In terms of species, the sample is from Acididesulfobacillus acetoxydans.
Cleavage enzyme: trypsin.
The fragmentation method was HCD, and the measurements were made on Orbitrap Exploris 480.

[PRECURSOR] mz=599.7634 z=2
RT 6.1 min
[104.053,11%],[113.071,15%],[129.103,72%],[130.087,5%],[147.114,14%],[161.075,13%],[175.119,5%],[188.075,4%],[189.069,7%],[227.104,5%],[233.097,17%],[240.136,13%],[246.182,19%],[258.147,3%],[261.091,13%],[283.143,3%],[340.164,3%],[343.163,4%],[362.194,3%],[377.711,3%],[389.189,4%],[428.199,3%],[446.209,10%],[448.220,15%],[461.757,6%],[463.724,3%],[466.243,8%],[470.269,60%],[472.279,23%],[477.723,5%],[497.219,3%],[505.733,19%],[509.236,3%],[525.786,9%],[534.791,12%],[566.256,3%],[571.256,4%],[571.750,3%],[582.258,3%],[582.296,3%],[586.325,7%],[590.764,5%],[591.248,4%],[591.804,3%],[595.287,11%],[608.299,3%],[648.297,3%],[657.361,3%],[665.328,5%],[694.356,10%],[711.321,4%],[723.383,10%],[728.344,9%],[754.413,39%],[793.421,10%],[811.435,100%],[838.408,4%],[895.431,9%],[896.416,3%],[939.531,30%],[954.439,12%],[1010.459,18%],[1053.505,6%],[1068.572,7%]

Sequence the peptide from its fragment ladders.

Precursor m/z 599.7634, charge 2+, neutral mass 1197.512 Da.

y ladder (C-terminus first), start = water + proton (19.018):
y1 175.119: +156.101 = R
y3 466.243: +291.124 = a gap consistent with Q + Y
y4 595.287: +129.044 = E
y5 723.383: +128.096 = K
y6 838.408: +115.025 = D
y7 895.431: +57.023 = G
y8 1010.459: +115.028 = D
Step from the last y ion to MH+: 188.06 = a gap consistent with G + M, or S + T

Reading, N- to C-terminus: [gap 188.06]DGDKE[gap 291.124]R (unresolved stretches are given as masses).

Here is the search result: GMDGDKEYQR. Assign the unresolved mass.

188.06 Da is GM, whose residues add up to 188.062.
291.124 Da is YQ, whose residues add up to 291.122.
The whole peptide comes to 1197.508 Da, against 1197.512 measured.

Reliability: 0.99
Ions assigned: {"immonium M": 104.053, "a2": 161.075, "y1": 175.119, "b2": 189.069, "y5^2+": 362.194, "y7^2+": 448.220, "y3": 466.243, "y8-NH3^2+": 497.219, "y8^2+": 505.733, "y9^2+": 571.256, "parent-H2O^2+": 590.764, "parent-NH3^2+": 591.248, "y4": 595.287, "y5": 723.383, "y6": 838.408, "y7": 895.431, "y8": 1010.459}
Likely interfering peptide: MEKGPANPEVK, charge 2, m/z 600.31; its peaks: y1 147.114, y2 246.182, b2 261.091, b3 389.189, b4 446.209, y4 472.279, y5 586.325, y6 657.361, b7 728.344, y7 754.413, y8 811.435, y9 939.531, b9 954.439, b10 1053.505, y10 1068.572